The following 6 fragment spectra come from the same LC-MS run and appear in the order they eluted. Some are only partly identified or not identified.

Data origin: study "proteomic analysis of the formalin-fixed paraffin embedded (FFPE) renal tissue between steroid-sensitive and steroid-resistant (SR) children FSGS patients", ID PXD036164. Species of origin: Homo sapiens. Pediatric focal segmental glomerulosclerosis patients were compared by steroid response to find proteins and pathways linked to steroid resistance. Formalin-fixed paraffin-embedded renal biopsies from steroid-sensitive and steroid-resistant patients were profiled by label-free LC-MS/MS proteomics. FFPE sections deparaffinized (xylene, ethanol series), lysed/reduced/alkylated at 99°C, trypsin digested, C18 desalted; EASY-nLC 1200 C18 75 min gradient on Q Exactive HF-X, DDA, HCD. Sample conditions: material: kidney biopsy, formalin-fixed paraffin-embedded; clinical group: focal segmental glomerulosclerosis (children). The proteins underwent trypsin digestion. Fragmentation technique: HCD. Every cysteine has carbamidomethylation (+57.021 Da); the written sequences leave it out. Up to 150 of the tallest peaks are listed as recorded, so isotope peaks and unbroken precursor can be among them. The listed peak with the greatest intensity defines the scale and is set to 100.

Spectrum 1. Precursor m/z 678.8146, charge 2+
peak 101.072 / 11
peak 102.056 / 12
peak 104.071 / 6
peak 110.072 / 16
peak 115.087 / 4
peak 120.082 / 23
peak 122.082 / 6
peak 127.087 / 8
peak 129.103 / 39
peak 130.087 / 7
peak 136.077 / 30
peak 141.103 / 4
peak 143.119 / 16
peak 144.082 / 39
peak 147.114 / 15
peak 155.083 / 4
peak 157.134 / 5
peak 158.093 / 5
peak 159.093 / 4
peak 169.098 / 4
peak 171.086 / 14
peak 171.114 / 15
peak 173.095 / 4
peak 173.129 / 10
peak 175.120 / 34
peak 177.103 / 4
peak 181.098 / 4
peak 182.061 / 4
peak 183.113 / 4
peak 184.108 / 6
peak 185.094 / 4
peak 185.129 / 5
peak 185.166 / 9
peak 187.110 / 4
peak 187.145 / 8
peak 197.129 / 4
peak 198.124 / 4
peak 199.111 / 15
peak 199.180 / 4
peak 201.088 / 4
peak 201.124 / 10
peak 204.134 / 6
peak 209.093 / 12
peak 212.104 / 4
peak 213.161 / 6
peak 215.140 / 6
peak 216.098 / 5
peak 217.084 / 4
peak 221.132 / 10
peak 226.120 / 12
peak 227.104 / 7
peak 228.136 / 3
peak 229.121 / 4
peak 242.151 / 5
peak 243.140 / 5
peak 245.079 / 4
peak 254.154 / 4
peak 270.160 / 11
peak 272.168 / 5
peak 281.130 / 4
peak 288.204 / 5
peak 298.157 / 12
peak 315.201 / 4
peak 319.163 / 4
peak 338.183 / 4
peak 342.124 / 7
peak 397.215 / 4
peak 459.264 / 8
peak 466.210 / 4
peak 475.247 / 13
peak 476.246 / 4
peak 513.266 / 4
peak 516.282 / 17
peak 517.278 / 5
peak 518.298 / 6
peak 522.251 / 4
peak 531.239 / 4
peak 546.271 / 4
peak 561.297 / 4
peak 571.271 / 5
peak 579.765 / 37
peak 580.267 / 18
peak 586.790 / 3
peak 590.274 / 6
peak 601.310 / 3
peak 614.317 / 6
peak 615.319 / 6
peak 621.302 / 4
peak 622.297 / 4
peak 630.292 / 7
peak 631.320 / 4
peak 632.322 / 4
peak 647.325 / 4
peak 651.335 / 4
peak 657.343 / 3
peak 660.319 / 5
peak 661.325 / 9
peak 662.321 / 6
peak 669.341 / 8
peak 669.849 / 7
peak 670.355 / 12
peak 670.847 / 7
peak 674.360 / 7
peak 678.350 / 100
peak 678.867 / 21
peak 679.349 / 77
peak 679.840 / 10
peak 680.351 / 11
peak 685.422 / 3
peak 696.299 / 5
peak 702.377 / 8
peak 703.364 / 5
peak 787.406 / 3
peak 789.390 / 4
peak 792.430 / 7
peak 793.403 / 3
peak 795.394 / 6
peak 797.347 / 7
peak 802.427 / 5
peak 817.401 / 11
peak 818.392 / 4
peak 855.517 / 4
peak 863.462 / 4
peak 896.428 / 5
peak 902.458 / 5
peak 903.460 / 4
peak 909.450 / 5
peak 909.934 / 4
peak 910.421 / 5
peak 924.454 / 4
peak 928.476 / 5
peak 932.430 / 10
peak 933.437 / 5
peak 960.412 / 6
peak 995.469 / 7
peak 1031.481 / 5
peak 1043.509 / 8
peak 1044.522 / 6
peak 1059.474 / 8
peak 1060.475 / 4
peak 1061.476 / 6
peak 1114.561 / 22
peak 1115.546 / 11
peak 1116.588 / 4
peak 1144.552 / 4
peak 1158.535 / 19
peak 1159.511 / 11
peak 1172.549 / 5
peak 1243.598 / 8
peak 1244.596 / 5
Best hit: PTPEDNLDHYR (0.90)
Protein's organism: Homo sapiens
Interpreted peaks:
- y9(2+), 579.765
- y1, 175.120
- imm Y, 136.077
- y9, 1158.535
- y9(2+)+i, 580.267
- imm H, 110.072
- a2, 171.114
- b2, 199.111
- y3, 475.247
- imm E, 102.056
- y6, 817.401
- y7, 932.430
- y10(2+), 630.292
- y8, 1061.476
- y4, 590.274
- y7+i, 933.437
- y1-NH3, 158.093
- y5, 703.364
- y3+i, 476.246
- b2-H2O, 181.098
- y8(2+), 531.239
- y2, 338.183

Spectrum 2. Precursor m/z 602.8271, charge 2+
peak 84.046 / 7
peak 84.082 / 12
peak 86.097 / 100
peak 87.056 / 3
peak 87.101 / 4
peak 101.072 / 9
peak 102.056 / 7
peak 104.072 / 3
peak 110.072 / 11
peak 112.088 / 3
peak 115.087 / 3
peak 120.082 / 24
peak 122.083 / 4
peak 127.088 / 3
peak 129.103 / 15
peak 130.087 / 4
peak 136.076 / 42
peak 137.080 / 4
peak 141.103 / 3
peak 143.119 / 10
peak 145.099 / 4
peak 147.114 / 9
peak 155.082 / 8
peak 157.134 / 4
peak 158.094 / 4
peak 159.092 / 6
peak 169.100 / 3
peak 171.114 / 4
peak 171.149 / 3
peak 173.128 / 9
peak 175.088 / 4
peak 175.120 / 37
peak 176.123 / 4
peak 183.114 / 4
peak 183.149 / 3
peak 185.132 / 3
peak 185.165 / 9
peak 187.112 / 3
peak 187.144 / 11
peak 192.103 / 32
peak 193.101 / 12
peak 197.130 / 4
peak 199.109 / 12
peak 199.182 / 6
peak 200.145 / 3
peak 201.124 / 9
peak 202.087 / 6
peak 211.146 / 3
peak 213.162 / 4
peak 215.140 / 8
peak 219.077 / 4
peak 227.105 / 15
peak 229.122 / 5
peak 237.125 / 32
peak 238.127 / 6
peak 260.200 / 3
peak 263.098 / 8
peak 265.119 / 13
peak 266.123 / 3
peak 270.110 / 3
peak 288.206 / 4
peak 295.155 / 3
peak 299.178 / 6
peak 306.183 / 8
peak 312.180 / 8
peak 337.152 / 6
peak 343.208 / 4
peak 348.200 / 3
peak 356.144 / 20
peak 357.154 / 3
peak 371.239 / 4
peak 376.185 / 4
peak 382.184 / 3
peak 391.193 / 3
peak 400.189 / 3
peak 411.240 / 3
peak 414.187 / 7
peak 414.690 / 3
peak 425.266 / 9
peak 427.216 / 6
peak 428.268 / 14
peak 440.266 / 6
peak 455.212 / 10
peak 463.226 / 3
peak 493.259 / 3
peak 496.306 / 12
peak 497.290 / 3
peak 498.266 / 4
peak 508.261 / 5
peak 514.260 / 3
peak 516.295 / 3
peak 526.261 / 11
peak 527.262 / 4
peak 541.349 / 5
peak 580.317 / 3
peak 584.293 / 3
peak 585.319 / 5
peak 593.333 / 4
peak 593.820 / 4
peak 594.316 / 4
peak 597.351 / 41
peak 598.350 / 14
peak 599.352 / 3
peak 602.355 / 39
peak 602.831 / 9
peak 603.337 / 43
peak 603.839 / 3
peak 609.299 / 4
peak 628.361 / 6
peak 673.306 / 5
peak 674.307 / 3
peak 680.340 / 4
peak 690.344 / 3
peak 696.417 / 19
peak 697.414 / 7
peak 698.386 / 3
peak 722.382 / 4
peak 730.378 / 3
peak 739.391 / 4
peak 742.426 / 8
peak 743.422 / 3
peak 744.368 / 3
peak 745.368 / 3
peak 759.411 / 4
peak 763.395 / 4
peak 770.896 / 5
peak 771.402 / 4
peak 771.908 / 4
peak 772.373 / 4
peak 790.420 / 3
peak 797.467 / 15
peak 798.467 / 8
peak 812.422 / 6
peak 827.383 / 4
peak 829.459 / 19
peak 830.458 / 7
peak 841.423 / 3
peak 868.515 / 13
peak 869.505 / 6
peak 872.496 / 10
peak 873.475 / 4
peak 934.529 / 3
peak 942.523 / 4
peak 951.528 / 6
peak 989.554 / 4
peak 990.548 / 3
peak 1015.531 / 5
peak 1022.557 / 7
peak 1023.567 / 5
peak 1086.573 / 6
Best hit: (+27.99)-YALSNSIGPVR (0.90)
Protein's organism: Homo sapiens
Interpreted peaks:
- imm L/I, 86.097
- imm Y, 136.076
- y1, 175.120
- y8, 829.459
- y4, 428.268
- b2, 263.098
- y7, 742.426
- y6-NH3(2+), 306.183
- y8+i, 830.458
- y8-NH3, 812.422
- y5, 541.349
- b3, 376.185
- p-H2O(2+), 593.820
- p-H2O(2+)+i, 594.316
- imm Y+i, 137.080
- imm L/I+i, 87.101
- y9, 942.523
- y1+i, 176.123
- y1-NH3, 158.094
- y3, 371.239
- imm R-NH3, 112.088
- imm N, 87.056
- y4-NH3, 411.240
- b4, 463.226
- a3, 348.200

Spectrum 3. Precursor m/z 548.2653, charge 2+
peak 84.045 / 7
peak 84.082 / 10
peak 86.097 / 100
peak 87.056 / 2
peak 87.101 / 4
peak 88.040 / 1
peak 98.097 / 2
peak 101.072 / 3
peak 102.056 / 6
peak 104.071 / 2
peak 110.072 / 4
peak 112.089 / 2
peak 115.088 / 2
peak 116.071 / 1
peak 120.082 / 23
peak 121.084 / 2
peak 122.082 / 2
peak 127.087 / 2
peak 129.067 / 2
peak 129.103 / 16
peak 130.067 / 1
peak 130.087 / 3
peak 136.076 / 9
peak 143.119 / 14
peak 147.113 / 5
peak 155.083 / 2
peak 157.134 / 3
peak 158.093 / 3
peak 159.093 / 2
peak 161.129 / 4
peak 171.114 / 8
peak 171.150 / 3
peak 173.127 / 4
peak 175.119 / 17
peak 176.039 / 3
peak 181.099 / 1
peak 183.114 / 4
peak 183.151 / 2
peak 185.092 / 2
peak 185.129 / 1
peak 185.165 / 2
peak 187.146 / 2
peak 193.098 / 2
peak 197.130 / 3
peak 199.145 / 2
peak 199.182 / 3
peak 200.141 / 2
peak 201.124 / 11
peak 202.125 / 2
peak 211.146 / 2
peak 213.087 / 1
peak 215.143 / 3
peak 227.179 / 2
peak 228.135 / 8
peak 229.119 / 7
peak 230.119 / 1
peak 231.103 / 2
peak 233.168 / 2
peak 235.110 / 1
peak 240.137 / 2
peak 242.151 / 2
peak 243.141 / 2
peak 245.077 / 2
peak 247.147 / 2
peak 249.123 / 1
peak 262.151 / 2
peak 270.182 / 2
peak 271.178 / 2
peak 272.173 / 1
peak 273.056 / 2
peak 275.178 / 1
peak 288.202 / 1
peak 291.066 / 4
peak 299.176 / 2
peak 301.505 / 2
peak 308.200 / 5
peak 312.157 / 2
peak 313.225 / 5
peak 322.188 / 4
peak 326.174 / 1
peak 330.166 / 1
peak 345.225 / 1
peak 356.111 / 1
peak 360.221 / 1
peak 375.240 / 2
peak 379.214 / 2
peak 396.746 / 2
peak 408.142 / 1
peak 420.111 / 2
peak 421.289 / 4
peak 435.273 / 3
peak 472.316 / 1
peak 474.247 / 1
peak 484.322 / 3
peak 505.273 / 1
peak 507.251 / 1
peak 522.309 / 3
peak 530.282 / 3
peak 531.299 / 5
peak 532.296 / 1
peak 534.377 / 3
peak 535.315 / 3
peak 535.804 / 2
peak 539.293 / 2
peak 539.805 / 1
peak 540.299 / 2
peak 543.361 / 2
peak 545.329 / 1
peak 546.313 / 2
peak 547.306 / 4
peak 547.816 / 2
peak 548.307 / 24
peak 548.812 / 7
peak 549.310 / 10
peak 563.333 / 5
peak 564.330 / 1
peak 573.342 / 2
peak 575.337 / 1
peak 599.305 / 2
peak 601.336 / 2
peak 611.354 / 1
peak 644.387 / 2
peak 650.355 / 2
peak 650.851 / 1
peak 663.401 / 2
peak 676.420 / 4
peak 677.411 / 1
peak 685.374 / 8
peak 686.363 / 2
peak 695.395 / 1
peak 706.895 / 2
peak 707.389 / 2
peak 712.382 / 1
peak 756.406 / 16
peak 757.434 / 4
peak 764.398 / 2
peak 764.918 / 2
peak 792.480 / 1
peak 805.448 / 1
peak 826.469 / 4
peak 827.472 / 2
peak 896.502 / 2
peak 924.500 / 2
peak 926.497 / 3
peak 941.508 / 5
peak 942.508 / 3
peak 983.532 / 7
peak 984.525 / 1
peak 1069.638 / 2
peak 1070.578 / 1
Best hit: (+27.99)-M(+15.99)DELQLFR (0.75)
Interpreted peaks:
- imm L/I, 86.097
- imm F, 120.082
- y1, 175.119
- imm E-H2O, 84.045
- imm E, 102.056
- y4, 563.333
- imm L/I+i, 87.101
- y5, 676.420
- y2, 322.188
- b2, 291.066
- y3, 435.273
- b1, 176.039
- y1-NH3, 158.093
- imm Q, 101.072
- imm F+i, 121.084
- b3, 420.111
- y4-NH3, 546.313
- imm R-NH3, 112.089
- b2-H2O, 273.056
- imm D, 88.040
- b3-CH4SO, 356.111

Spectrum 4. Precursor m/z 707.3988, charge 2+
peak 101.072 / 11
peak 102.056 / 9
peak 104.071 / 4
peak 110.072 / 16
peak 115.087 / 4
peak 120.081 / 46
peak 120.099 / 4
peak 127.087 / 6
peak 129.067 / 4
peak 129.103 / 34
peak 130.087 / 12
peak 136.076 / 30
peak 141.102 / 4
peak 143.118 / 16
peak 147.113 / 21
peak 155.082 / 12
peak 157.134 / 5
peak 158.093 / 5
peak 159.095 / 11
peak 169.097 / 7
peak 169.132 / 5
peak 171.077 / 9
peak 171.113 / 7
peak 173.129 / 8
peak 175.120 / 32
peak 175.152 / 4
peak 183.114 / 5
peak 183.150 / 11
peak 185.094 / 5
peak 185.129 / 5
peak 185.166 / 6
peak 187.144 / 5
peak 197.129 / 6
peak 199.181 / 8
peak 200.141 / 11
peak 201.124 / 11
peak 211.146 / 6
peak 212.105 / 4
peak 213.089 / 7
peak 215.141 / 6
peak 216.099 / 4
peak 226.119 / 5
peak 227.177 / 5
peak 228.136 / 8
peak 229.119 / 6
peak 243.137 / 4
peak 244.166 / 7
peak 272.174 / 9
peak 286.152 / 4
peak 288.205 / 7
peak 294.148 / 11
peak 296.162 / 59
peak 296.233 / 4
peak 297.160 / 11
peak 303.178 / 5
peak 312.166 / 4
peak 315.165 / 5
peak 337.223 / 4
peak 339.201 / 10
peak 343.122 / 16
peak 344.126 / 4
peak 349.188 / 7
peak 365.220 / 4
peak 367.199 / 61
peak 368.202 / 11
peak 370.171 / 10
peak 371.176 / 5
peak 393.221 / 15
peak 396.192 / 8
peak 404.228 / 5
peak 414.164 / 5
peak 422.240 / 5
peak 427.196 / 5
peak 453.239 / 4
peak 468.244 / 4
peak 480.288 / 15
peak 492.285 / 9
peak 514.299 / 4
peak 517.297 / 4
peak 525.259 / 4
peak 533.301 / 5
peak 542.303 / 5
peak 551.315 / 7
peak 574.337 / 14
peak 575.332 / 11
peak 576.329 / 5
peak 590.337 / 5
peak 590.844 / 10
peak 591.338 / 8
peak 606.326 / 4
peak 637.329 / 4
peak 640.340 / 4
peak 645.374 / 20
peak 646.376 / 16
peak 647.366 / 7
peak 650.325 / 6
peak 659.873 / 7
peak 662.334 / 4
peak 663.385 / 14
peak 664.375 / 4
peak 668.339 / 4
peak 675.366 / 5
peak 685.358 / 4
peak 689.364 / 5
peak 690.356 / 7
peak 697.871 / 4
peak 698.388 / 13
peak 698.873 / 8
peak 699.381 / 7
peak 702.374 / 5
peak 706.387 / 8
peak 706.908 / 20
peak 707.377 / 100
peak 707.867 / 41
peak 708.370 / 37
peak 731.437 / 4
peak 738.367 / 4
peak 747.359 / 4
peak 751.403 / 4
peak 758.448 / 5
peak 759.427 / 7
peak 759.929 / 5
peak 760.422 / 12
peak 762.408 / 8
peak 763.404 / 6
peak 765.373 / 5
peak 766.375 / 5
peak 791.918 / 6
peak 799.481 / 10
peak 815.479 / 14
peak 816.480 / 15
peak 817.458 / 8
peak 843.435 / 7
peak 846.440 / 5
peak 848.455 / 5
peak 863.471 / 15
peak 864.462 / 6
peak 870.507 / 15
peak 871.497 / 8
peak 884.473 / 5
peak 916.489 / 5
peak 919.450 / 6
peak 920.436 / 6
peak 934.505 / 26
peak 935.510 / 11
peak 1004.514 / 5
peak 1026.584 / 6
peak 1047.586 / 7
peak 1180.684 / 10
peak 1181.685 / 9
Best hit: (+27.99)-LGPALATGNVVVM(+15.99)K (0.85)
Protein's organism: Homo sapiens
Interpreted peaks:
- b4, 367.199
- b3, 296.162
- y1-H2O, 129.103
- y9, 934.505
- y1, 147.113
- y8, 863.471
- y3, 393.221
- b5, 480.288
- y9-CH4SO, 870.507
- y5-NH3, 574.337
- p-H2O(2+), 698.388
- y1-NH3, 130.087
- y9+i, 935.510
- y2, 294.148
- b4+i, 368.202
- a4, 339.201
- y4, 492.285
- y7, 762.408
- p-NH3(2+), 698.873
- y10, 1047.586
- b6, 551.315
- b4-H2O, 349.188
- p-NH3(2+)+i, 699.381
- a2, 171.113
- internal-GPA, 226.119
- y9-H2O, 916.489
- y8-NH3, 846.440
- b6-H2O, 533.301

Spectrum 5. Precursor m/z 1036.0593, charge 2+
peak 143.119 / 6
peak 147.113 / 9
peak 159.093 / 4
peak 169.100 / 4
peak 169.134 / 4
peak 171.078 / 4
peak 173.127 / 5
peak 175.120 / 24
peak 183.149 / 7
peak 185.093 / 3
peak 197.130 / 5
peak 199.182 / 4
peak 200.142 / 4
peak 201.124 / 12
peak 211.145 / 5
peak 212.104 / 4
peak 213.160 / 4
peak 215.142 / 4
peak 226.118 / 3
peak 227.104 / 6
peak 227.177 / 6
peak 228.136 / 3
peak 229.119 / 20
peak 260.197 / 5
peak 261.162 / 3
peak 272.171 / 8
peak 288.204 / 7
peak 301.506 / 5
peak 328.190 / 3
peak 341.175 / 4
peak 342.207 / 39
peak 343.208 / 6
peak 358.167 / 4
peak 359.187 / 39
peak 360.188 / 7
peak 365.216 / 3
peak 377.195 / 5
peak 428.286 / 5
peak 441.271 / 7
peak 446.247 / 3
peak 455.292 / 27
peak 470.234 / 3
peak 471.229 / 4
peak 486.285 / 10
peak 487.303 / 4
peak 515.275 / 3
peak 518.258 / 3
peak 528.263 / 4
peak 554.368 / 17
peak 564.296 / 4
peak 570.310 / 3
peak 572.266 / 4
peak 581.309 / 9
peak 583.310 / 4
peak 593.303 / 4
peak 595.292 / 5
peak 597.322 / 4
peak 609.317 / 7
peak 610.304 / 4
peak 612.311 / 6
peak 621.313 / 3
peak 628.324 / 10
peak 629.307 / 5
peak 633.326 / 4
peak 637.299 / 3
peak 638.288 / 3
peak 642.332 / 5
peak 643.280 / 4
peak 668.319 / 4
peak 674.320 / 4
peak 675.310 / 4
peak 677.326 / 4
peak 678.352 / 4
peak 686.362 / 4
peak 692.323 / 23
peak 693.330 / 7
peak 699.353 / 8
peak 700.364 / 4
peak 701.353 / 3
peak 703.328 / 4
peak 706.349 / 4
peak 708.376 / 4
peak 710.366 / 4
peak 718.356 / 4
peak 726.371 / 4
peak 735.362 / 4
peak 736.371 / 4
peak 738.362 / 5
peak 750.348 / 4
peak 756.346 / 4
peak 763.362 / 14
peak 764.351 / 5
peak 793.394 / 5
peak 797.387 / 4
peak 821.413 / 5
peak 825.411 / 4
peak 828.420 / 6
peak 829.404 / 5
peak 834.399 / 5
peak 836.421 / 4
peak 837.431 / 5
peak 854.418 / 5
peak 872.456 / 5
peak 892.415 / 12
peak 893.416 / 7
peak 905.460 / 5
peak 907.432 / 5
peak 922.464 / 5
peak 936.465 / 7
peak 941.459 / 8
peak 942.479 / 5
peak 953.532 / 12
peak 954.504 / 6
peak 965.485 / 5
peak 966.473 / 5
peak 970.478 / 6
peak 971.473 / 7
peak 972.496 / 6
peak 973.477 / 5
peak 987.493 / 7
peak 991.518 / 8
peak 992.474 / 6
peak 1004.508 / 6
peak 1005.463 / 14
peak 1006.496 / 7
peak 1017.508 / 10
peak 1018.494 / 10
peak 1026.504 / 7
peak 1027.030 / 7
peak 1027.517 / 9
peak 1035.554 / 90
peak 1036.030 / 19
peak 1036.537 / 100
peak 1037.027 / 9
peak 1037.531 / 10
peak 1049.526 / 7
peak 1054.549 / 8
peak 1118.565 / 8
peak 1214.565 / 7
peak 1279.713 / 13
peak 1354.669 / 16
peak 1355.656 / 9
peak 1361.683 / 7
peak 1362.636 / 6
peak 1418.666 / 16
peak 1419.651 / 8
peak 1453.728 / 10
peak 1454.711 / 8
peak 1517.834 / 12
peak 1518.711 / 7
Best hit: DILIVVGNEIIEAPM(+15.99)AW(+15.99)R (0.55); DILIVVGNEIIEAP(+15.99)MAW(+15.99)R (0.15); DILIVVGNEIIEAP(+15.99)M(+15.99)AWR (0.05)
The site of the modification is ambiguous.
Interpreted peaks, taking the likeliest candidate:
- b3, 342.207
- y2-H2O, 359.187
- b4, 455.292
- y1, 175.120
- y5, 692.323
- b2, 229.119
- b5, 554.368
- y12, 1418.666
- y8, 1005.463
- y6, 763.362
- a2, 201.124
- y7, 892.415
- b9, 953.532
- y5-CH4SO, 628.324
- p-NH3(2+), 1027.517
- y9, 1118.565
- y5+i, 693.330
- y2-H2O+i, 360.188
- y7+i, 893.416
- y11, 1361.683
- y8-H2O, 987.493
- p-H2O(2+), 1027.030
- b3+i, 343.208
- y2, 377.195
- imm W, 159.093

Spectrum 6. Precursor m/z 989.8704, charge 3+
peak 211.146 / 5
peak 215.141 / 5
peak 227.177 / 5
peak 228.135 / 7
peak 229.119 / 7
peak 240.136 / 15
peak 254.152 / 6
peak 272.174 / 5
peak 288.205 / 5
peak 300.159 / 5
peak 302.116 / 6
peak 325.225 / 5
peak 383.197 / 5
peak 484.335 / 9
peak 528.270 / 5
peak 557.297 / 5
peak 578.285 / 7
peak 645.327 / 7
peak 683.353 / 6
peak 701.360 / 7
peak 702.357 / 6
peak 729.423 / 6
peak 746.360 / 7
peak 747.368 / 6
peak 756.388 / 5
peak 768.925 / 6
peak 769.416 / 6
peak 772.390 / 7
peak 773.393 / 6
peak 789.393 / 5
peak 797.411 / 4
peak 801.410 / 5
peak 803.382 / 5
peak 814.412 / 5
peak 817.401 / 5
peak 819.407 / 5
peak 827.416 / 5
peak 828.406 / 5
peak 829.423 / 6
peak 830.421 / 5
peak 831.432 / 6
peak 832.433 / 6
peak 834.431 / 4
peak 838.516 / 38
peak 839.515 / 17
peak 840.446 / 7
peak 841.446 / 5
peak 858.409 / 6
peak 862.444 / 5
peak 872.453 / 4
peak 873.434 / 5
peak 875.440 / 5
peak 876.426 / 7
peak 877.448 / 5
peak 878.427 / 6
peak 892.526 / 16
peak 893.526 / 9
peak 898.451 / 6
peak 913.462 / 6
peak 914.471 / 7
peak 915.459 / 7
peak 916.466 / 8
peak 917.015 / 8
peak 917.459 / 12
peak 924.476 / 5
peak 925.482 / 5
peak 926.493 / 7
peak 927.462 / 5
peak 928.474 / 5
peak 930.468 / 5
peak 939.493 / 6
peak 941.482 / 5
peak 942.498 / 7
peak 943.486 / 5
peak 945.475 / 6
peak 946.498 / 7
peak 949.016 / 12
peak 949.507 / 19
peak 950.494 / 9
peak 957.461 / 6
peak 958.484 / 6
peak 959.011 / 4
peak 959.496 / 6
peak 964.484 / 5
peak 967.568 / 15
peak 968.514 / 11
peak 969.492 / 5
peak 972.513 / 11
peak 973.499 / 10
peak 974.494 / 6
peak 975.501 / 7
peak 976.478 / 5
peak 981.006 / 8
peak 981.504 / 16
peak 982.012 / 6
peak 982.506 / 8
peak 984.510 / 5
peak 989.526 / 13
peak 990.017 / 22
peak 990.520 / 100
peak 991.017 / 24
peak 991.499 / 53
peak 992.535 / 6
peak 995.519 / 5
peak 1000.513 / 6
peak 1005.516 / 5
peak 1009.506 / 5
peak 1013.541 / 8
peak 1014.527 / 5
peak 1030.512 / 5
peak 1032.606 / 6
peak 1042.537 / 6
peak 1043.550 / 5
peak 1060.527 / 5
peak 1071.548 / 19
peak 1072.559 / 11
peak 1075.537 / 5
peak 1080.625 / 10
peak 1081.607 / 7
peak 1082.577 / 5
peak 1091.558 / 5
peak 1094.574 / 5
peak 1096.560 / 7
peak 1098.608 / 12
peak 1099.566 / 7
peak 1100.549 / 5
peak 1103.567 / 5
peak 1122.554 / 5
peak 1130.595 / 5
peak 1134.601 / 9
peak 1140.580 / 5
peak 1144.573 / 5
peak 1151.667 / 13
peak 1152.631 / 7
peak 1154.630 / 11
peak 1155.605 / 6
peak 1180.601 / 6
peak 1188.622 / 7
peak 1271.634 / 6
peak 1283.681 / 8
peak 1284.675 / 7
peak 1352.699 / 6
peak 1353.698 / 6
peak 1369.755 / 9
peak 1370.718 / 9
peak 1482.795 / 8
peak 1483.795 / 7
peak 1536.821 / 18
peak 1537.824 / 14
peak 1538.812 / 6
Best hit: APALGGSFAGLEPM(+15.99)GLLW(+31.99)ALEPEKPLVR (0.30); APALGGSFAGLEP(+15.99)MGLLW(+31.99)ALEPEKPLVR (0.05)
The site of the modification is ambiguous.
Interpreted peaks, taking the likeliest candidate:
- y7, 838.516
- b12, 1071.548
- y7+i, 839.515
- y8, 967.568
- b3, 240.136
- y10, 1151.667
- y16(2+), 949.016
- y19(2+), 1098.608
- b12+i, 1072.559
- y9, 1080.625
- y4, 484.335
- y11, 1369.755
- y17(2+), 1013.541
- y16-CH4SO(2+), 917.015
- internal-PM(+15.99)GLLW(+31.99), 746.360
- internal-LGG, 228.135
- b8, 701.360
- b11, 942.498
- b9, 772.390
- b9+i, 773.393
- y11-NH3+i, 1353.698
- y11-NH3, 1352.699
- b8-H2O, 683.353
- internal-PM(+15.99)G, 302.116
- internal-PM(+15.99)GLLW(+31.99)+i, 747.368
- b10, 829.423
- b11-H2O, 924.476
- a12, 1043.550
- b11-H2O+i, 925.482
- internal-GLE, 300.159
- b10+i, 830.421